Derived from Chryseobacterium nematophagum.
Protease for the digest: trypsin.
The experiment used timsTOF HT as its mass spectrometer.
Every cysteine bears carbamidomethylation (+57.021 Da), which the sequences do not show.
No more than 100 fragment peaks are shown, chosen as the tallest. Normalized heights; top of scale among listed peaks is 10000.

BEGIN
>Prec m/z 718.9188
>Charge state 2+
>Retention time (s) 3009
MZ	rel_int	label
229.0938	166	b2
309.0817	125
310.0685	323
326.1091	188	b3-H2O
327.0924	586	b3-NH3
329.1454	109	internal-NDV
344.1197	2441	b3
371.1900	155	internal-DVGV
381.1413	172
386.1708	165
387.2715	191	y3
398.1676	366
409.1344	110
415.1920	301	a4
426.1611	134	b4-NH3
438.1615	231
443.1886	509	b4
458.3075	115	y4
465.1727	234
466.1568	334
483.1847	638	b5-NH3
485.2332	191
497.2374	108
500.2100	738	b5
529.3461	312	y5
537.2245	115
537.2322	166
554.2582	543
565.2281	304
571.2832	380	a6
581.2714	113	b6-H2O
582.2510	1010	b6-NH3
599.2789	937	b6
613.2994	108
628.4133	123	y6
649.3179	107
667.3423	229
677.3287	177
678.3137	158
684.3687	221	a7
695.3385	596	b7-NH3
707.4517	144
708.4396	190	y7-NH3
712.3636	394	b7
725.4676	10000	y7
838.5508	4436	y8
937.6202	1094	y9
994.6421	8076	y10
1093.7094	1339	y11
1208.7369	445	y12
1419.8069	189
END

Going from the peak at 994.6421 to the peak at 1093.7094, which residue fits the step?
Here the gap is 99.0673, a match for valine (V) with its residue mass of 99.0684.

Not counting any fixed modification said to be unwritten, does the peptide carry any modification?
Nope.

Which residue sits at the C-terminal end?
R, arginine.

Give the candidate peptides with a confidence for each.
{"NNDVGVIPVAALVR": 0.99}

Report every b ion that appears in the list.
b2, b3, b4, b5, b6 and b7.

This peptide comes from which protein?
Outer membrane protein beta-barrel domain-containing protein (D1632_13970, A0A3M7L7H7), residues 84 to 97; the same sequence is also encoded elsewhere (other genes: 1).

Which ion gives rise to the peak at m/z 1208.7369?
m/z 1208.7369 is labelled y12, which refers to the last 12 residues (DVGVIPVAALVR), charge 1+.

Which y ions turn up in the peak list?
y3, y4, y5, y6, y7, y8, y9, y10, y11 and y12.